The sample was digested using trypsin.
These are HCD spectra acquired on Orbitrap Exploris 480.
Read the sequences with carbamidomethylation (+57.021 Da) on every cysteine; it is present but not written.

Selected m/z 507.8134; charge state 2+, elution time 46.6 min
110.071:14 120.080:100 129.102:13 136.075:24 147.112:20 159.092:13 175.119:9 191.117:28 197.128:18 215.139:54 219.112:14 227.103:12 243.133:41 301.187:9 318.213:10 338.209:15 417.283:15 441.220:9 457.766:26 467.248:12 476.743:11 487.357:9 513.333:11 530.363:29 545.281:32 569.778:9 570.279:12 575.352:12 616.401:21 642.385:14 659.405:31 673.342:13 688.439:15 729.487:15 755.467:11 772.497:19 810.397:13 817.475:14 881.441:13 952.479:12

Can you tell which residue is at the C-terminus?
Lysine (K)

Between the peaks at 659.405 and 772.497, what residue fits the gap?
Between the peaks lies a gap of 113.092, matching leucine or isoleucine (L/I), for which the residue mass is 113.084.

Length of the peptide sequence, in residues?
Its length is 8 residues.

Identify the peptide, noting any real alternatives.
ELLEIVK[Carbamyl]K 0.90

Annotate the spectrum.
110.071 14 n/a
120.080 100 n/a
129.102 13 y1-H2O
136.075 24 n/a
147.112 20 y1
159.092 13 n/a
175.119 9 n/a
191.117 28 n/a
197.128 18 n/a
215.139 54 a2
219.112 14 n/a
227.103 12 n/a
243.133 41 b2
301.187 9 y2-NH3
318.213 10 y2
338.209 15 b3-H2O
417.283 15 y3
441.220 9 n/a
457.766 26 n/a
467.248 12 b4-H2O
476.743 11 n/a
487.357 9 n/a
513.333 11 y4-NH3
530.363 29 y4
545.281 32 n/a
569.778 9 n/a
570.279 12 n/a
575.352 12 n/a
616.401 21 n/a
642.385 14 y5-NH3
659.405 31 y5
673.342 13 n/a
688.439 15 n/a
729.487 15 n/a
755.467 11 y6-NH3
772.497 19 y6
810.397 13 n/a
817.475 14 n/a
881.441 13 n/a
952.479 12 n/a

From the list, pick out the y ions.
y1, y2, y3, y4, y5 and y6.